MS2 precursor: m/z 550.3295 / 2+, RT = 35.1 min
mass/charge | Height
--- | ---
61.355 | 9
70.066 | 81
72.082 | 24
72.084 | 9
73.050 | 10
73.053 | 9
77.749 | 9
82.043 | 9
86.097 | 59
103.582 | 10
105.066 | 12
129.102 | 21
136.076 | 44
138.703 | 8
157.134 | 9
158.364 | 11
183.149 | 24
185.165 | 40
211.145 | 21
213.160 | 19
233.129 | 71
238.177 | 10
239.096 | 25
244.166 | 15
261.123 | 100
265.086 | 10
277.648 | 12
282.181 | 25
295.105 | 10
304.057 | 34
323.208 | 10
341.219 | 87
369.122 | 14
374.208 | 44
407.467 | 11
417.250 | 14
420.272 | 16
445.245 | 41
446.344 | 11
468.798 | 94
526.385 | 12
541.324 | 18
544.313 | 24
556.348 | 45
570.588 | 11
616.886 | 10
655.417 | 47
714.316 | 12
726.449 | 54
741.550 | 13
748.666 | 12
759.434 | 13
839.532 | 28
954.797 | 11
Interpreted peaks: y2+ (244.166); y3+ (341.219); y5+ (556.348); y6+ (655.417); y7+ (726.449); y8+ (839.532); y8++ (420.272); y9++ (468.798); b2+ (261.123); b3+ (374.208); b4+ (445.245); b5+ (544.313); b7+ (759.434); y1-H2O+ (129.102); y3-H2O+ (323.208); a2+ (233.129); a4+ (417.250); p-H2O++ (541.324); int. PL-CO (183.149); int. PL (211.145); int. PLA (282.181); P immonium (70.066); V immonium (72.082); L/I immonium (86.097); Y immonium (136.076)
Proposed peptide: YPLAVSKPPK
Match confidence: 99%
Molecular formula: C53H86N12O13
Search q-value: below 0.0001
Protein: Nucleic acid-binding protein (CNAG_01291, J9VN29)
Location: 48-57
Species: Cryptococcus neoformans
Precursor neutral mass: 1098.644 Da

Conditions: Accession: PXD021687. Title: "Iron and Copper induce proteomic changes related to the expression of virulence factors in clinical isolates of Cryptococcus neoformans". Source organism: Cryptococcus neoformans VNI. Recorded for this sample: strain: clinical isolate 2807 (VNI); material: cytoplasmic protein extract of yeast cells; medium: minimal medium. The enzyme used for digestion was trypsin. MS instrument: Q Exactive HF.